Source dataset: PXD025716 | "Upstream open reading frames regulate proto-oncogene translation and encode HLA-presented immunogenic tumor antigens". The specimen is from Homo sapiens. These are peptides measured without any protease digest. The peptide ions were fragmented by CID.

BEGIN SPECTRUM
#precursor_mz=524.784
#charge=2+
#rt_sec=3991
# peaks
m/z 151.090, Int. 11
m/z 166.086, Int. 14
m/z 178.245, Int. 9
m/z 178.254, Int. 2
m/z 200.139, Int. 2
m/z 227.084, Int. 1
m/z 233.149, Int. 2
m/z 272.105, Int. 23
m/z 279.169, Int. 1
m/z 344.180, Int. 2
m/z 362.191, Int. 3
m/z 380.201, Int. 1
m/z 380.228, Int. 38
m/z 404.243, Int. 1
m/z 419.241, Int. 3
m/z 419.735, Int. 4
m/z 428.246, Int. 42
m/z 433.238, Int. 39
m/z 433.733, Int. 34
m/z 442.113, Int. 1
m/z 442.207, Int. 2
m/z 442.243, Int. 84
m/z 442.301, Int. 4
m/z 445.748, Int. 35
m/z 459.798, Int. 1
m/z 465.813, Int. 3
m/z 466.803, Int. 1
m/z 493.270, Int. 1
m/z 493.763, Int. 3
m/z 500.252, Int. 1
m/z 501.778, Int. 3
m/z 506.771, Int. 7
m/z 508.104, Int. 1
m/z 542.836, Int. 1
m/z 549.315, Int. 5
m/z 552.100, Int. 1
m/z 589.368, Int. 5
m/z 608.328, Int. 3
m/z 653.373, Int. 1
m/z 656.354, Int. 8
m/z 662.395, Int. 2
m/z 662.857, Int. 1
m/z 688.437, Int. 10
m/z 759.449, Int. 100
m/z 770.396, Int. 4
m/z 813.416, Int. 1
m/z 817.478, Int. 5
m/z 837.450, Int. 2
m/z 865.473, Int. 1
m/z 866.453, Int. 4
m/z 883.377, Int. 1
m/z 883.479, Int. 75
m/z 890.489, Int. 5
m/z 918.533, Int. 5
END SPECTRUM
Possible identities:
1) GTMPLRNIF: secure
Modified residues: none
Monoisotopic mass: 1047.5535 Da
Intensity explained: 76%
Bond coverage: 7 of 8
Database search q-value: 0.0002
Protein: Very-long-chain enoyl-CoA reductase (TECR, Q9NZ01)
Residues: 154-162
Species: Homo sapiens
Order not shown by the fragments: G1-T2
Identified fragments: y1+ at 166.086, b3-H2O+ at 272.105, y2+ at 279.169, y6++ at 380.228, b8-H2O++ at 433.238, b8-NH3++ at 433.733, b8++ at 442.243, y7++ at 445.748, b5+ at 500.252, y4+ at 549.315, b6+ at 656.354, y5+ at 662.395, y6+ at 759.449, b7+ at 770.396, b8-H2O+ at 865.473, b8-NH3+ at 866.453, b8+ at 883.479, y7+ at 890.489